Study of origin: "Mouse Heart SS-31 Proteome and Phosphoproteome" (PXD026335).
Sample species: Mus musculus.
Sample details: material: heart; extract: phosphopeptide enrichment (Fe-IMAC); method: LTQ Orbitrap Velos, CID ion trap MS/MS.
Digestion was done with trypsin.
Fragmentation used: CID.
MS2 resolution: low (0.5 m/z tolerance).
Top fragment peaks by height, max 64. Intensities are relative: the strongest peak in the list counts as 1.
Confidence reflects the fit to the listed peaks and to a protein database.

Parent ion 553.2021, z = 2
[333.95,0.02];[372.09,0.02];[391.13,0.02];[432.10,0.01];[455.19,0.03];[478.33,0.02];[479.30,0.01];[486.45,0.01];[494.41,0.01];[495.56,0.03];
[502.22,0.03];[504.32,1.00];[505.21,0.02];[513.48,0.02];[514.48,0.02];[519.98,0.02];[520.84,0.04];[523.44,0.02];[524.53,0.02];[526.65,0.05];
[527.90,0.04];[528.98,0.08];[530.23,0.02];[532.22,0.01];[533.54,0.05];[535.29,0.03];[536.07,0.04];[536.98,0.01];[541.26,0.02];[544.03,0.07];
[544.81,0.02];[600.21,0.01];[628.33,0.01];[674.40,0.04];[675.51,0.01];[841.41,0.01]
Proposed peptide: S(+79.97)PS(+79.97)PVSSER (0.99)
Modified residues: phosphorylation on S1 and phosphorylation on S3
Chemical formula: C38H66N12O22P2
Error: +0.6 ppm
Intensity explained: 62%
Taxon: Mus musculus
Residues the ladder does not order: S1-S3, S6-R9
What each peak is:
[333.95,0.02] <?>;[372.09,0.02] <?>;[391.13,0.02] <?>;[432.10,0.01] <?>;[455.19,0.03] <?>;[478.33,0.02] <y4>;[479.30,0.01] <?>;[486.45,0.01] <?>;[494.41,0.01] <?>;[495.56,0.03] <?>;
[502.22,0.03] <?>;[504.32,1.00] <prec-H3PO4 2+>;[505.21,0.02] <?>;[513.48,0.02] <?>;[514.48,0.02] <?>;[519.98,0.02] <?>;[520.84,0.04] <?>;[523.44,0.02] <?>;[524.53,0.02] <?>;[526.65,0.05] <?>;
[527.90,0.04] <?>;[528.98,0.08] <b4>;[530.23,0.02] <?>;[532.22,0.01] <?>;[533.54,0.05] <?>;[535.29,0.03] <?>;[536.07,0.04] <?>;[536.98,0.01] <?>;[541.26,0.02] <?>;[544.03,0.07] <?>;
[544.81,0.02] <?>;[600.21,0.01] <?>;[628.33,0.01] <?>;[674.40,0.04] <y6>;[675.51,0.01] <y6 M+1>;[841.41,0.01] <?>